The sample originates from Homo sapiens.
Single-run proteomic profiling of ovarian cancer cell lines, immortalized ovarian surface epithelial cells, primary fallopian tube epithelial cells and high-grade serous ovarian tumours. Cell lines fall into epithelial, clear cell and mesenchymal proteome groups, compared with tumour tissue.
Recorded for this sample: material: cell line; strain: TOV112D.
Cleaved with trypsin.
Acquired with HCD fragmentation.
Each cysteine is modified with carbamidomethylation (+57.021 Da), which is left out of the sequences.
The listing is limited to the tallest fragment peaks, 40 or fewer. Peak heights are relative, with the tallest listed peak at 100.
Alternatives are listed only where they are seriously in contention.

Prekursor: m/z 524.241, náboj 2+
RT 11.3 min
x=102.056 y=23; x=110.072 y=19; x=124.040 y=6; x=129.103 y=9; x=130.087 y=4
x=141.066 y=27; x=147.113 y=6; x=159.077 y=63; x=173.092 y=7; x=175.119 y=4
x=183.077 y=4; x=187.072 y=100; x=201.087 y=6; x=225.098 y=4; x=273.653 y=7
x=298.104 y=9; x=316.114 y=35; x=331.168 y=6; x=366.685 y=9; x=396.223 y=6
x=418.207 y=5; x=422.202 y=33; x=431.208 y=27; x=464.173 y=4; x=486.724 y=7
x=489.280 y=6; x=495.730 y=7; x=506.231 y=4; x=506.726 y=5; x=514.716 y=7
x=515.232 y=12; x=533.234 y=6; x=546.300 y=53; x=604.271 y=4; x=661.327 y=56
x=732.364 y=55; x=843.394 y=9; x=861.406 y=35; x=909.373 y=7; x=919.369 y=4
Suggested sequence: GEEADGGREK, probability 99%
Monoisotopic mass: 1046.4629 Da; Organism: Homo sapiens; Precursor neutral mass: 1046.467 Da; Residues the ladder does not order: G7-E9
Assigned peaks:
x=102.056 y=23 imm(E); x=110.072 y=19 unknown; x=124.040 y=6 unknown; x=129.103 y=9 y(1)-H2O; x=130.087 y=4 y(1)-NH3
x=141.066 y=27 unknown; x=147.113 y=6 y(1); x=159.077 y=63 a(2); x=173.092 y=7 internal EA-CO; x=175.119 y=4 unknown
x=183.077 y=4 internal EA-H2O; x=187.072 y=100 b(2); x=201.087 y=6 internal EA; x=225.098 y=4 unknown; x=273.653 y=7 y(5)^2
x=298.104 y=9 b(3)-H2O; x=316.114 y=35 b(3); x=331.168 y=6 y(6)^2; x=366.685 y=9 y(7)^2; x=396.223 y=6 unknown
x=418.207 y=5 unknown; x=422.202 y=33 y(8)-H2O^2; x=431.208 y=27 y(8)^2; x=464.173 y=4 unknown; x=486.724 y=7 y(9)-H2O^2
x=489.280 y=6 y(4); x=495.730 y=7 y(9)^2; x=506.231 y=4 unknown; x=506.726 y=5 unknown; x=514.716 y=7 unknown
x=515.232 y=12 parent-H2O^2; x=533.234 y=6 unknown; x=546.300 y=53 y(5); x=604.271 y=4 unknown; x=661.327 y=56 y(6)
x=732.364 y=55 y(7); x=843.394 y=9 y(8)-H2O; x=861.406 y=35 y(8); x=909.373 y=7 unknown; x=919.369 y=4 unknown